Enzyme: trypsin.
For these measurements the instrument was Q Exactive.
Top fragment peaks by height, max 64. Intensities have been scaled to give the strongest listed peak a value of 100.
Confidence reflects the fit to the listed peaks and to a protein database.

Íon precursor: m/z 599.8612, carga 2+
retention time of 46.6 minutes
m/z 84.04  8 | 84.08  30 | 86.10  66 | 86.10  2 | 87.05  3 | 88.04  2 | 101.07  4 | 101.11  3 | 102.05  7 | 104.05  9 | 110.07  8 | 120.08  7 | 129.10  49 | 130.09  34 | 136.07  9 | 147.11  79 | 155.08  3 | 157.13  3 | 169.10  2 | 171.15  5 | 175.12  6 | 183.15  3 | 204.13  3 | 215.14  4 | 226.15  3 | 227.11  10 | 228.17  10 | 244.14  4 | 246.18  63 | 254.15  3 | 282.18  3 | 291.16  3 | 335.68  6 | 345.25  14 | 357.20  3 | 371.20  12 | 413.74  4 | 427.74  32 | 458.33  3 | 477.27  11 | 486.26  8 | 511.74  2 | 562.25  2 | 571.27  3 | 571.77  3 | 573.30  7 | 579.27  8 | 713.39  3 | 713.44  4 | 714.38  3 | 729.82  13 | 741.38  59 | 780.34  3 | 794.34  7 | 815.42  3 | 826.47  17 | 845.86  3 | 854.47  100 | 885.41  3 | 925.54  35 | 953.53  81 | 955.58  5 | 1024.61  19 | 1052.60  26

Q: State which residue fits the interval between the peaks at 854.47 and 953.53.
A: Subtraction gives 99.06, which matches the residue mass of valine (V) (99.07).

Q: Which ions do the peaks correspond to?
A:
ion	m/z
y1	147.11
y2	246.18
y3	345.25
y4	458.33
y7	713.44
y9	955.58
b2	244.14
b4	486.26
b5	573.30
b6(2+)	335.68
b7	741.38
b7(2+)	371.20
b8	854.47
b8(2+)	427.74
b9	953.53
b9(2+)	477.27
b10	1052.60
y1-H2O	129.10
y1-NH3	130.09
y2-H2O	228.17
b2-NH3	227.11
a7	713.39
a8	826.47
a9	925.54
a10	1024.61
PA internal	169.10
PAL internal	282.18
Imm-E-H2O	84.04
Imm-K-NH3	84.08
Imm-L/I	86.10
Imm-K	101.11
Imm-E	102.05

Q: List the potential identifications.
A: {"SRLESPALVVK": "99%"}

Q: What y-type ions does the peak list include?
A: y1, y2, y3, y4, y7 and y9.

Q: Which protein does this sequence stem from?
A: Periplakin (PPL, A0A671V0I1), residues 826 to 836.